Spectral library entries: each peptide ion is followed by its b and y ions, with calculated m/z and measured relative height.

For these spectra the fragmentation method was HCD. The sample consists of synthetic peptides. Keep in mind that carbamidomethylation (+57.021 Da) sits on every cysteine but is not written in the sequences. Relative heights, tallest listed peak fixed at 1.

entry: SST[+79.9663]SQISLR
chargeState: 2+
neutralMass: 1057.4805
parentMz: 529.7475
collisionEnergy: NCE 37
# mass/charge	Relative intensity	assignment
703.410	0.80	y6
616.378	0.51	y5
488.319	1.00	y4
375.235	0.79	y3
356.085	0.04	b3
352.208	0.01	y6 2+
308.692	0.02	y5 2+
288.203	0.10	y2
175.119	0.28	y1
175.071	0.17	b2
END

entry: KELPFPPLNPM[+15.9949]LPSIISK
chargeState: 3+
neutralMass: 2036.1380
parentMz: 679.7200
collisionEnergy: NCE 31
# mass/charge	Relative intensity	assignment
1115.613	0.05	y10
1036.583	0.31	b9
1001.570	0.32	y9
922.540	0.19	b8
904.517	0.08	y8
757.482	0.24	y7
712.403	0.26	b6
711.905	0.21	y13 2+
697.381	0.02	b12 2+
663.378	0.02	y12 2+
644.398	0.54	y6
640.839	0.03	b11 2+
615.350	0.66	b5
567.321	0.03	b10 2+
558.310	0.04	y10 2+
547.345	0.03	y5
518.795	0.01	b9 2+
501.289	1.00	y9 2+
468.282	0.05	b4
460.313	0.02	y4
405.231	0.05	b7 2+
371.229	0.14	b3
356.705	0.21	b6 2+
347.229	0.07	y3
322.703	0.05	y6 2+
258.145	0.02	b2
234.145	0.18	y2
147.113	0.05	y1
END

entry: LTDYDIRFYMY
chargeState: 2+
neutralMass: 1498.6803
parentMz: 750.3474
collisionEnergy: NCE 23
# mass/charge	Relative intensity	assignment
1386.604	0.21	y10
1318.614	0.52	b10
1285.556	0.99	y9
1187.573	1.00	b9
1170.529	0.33	y8
1024.510	0.29	b8
1007.466	0.45	y7
892.439	0.33	y6
877.441	0.27	b7
779.354	0.44	y5
721.340	0.10	b6
693.805	0.10	y10 2+
659.810	0.77	b10 2+
643.282	0.03	y9 2+
623.253	0.10	y4
608.256	0.21	b5
594.290	0.51	b9 2+
585.768	0.04	y8 2+
512.759	0.09	b8 2+
493.229	0.09	b4
476.185	0.09	y3
330.166	0.29	b3
313.122	0.87	y2
215.139	0.66	b2
182.081	0.57	y1
END

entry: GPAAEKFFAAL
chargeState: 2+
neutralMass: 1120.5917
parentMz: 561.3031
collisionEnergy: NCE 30
# mass/charge	Relative intensity	assignment
990.504	0.60	b10
967.525	0.38	y9
919.467	0.87	b9
896.488	0.38	y8
848.430	0.29	b8
825.451	0.29	y7
701.362	0.16	b7
696.408	0.19	y6
568.313	0.05	y5
554.293	0.10	b6
532.792	0.34	y10 2+
460.237	0.17	b9 2+
426.198	0.17	b5
424.719	0.06	b8 2+
297.156	0.20	b4
274.176	0.08	y3
226.119	0.50	b3
203.139	0.81	y2
155.081	0.61	b2
132.102	1.00	y1
END

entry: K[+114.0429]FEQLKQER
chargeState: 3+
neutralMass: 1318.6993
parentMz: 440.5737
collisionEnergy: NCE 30
# mass/charge	Relative intensity	assignment
1077.569	0.06	y8
930.500	0.10	y7
801.458	0.08	y6
673.399	0.16	y5
647.315	0.02	b4
560.315	0.26	y4
539.288	1.00	y8 2+
519.256	0.03	b3
465.754	0.45	y7 2+
432.220	0.43	y3
401.233	0.08	y6 2+
390.214	0.02	b2
337.203	0.06	y5 2+
304.162	0.07	y2
280.661	0.06	y4 2+
175.119	0.15	y1
END